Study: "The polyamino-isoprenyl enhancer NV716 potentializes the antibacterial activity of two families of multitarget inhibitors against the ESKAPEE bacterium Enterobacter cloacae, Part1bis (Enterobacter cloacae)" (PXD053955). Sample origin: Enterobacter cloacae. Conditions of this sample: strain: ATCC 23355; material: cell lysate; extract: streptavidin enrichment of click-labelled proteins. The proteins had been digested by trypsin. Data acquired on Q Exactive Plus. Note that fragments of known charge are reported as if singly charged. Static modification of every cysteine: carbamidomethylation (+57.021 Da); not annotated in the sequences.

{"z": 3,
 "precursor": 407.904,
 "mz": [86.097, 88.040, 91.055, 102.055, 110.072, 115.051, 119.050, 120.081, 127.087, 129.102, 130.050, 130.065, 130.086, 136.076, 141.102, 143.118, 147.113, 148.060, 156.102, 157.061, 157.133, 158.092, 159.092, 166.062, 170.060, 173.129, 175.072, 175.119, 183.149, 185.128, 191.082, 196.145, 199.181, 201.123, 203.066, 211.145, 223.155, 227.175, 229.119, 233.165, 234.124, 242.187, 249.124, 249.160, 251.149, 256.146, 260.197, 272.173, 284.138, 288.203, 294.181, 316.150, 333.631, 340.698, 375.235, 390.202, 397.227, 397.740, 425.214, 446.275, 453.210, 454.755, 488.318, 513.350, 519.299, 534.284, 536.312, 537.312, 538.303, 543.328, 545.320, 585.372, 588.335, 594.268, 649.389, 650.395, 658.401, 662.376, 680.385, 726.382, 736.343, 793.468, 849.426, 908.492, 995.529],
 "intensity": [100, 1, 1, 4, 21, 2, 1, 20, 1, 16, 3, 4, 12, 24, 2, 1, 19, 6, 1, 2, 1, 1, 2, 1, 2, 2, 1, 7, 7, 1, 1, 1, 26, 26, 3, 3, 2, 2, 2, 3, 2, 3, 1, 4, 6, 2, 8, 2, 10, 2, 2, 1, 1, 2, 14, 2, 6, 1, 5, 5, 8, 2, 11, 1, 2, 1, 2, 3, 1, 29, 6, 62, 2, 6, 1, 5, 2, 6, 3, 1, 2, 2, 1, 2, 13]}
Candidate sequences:
- LISDLHPWLK (confidence 99%)
Modified residues: none | Bonds covered: 8 of 9 | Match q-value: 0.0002 | Protein match: N-acetyl-gamma-glutamyl-phosphate reductase (argC, A0A6S5JYZ5) | Taxon: Enterobacter cloacae | Precursor neutral mass: 1220.690 Da | Residues whose order the peaks leave open: none
Assignments:
- y(1), 147.11
- y(2), 260.20
- y(3), 446.28
- y(4), 543.33
- y(4)(2+), 272.17
- y(5), 680.39
- y(5)(2+), 340.70
- y(6), 793.47
- y(7), 908.49
- y(7)(2+), 454.76
- y(8), 995.53
- b(2), 227.18
- b(9)(2+), 538.30
- y(1)-H2O, 129.10
- y(1)-NH3, 130.09
- y(2)-H2O, 242.19
- a(2), 199.18
- int. IS-CO, 173.13
- int. SD-CO, 175.07
- int. IS, 201.12
- int. SD, 203.07
- int. LH-CO, 223.16
- int. DL, 229.12
- int. LH, 251.15
- int. PW-CO, 256.15
- int. PW, 284.14
- int. ISD, 316.15
- int. SDLH, 453.21
- int. LHPW, 534.28
- imm. L/I, 86.10
- imm. D, 88.04
- imm. H, 110.07
- imm. W, 159.09